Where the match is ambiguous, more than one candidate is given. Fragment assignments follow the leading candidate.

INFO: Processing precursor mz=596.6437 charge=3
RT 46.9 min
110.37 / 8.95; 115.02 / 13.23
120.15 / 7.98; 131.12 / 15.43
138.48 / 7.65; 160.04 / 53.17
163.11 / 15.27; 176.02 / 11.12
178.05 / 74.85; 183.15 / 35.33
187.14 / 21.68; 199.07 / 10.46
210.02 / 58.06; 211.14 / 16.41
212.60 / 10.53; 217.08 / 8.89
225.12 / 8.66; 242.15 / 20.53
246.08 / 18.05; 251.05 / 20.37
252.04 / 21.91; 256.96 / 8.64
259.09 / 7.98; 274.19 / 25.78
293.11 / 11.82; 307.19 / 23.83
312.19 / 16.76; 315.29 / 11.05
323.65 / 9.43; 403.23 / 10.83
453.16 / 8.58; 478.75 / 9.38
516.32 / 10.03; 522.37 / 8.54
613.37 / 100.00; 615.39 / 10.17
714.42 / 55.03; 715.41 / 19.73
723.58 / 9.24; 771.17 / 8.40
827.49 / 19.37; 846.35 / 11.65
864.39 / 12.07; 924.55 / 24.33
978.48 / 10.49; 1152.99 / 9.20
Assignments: b2-NH3 (225.12), b2 (242.15), y2 (274.19), y5(2+) (307.19), int. PIT (312.19), y3 (403.23), y4 (516.32), y5 (613.37), y6 (714.42), y7 (827.49), b8-H2O (846.35), b8 (864.39), y8 (924.55)
Top hit: LQYEGGSEPITPIEVR
Match probability: 0.99
Molecular formula: C79H126N20O27; Calculated monoisotopic mass: 1786.9101 Da; Precursor mass error: -0.5 ppm; Explained intensity: 37%; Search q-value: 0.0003

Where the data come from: Cleaved with trypsin. Spectra were acquired by HCD fragmentation; the instrument was Q Exactive.